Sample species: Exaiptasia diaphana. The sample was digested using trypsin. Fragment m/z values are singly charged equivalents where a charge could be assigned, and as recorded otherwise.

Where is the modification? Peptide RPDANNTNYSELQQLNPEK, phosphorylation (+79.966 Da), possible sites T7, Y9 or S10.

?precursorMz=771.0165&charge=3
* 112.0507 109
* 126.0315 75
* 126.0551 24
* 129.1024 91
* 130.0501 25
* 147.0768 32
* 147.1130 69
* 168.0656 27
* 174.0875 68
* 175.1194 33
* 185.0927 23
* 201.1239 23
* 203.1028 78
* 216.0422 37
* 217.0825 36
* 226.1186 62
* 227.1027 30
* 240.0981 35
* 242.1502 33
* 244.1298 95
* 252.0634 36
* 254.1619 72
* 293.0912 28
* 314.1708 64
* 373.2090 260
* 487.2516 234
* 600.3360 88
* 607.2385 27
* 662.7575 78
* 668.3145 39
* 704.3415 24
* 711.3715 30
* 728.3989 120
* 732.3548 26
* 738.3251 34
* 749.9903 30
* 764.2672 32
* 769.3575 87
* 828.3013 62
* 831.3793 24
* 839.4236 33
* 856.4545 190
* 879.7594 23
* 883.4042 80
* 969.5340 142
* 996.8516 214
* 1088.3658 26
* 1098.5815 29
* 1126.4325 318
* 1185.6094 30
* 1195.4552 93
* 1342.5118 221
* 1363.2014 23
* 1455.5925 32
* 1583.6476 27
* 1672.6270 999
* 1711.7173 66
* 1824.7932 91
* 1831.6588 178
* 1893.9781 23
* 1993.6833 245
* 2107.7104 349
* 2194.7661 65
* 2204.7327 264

What is seen for b9 at 1126.4325 and y10 at 1185.6094 fits Y9 and does not fit S10. Localization to Y9 is in line with b7 at 769.3575 and b8 at 883.4042; localization to T7 is not. The site of modification is Y9; the peptide is RPDANNTNY(ph)SELQQLNPEK.

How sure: 0.99
Ion assignments: y1 (147.1130); y3 (373.2090); y4 (487.2516); y4++ (244.1298); y5 (600.3360); y6 (728.3989); y7 (856.4545); y8 (969.5340); y9 (1098.5815); y10 (1185.6094); b2 (254.1619); b6 (668.3145); b7 (769.3575); b8 (883.4042); b9 (1126.4325); b10++ (607.2385); b11 (1342.5118); b12 (1455.5925); b13 (1583.6476); b14 (1711.7173); b15 (1824.7932); y1-H2O (129.1024); y6-NH3 (711.3715); y7-NH3 (839.4236); b10-H2O (1195.4552); b11-H2O++ (662.7575); internal SE (217.0825); internal PE (227.1027); internal LQ (242.1502); immonium Y(ph) (216.0422)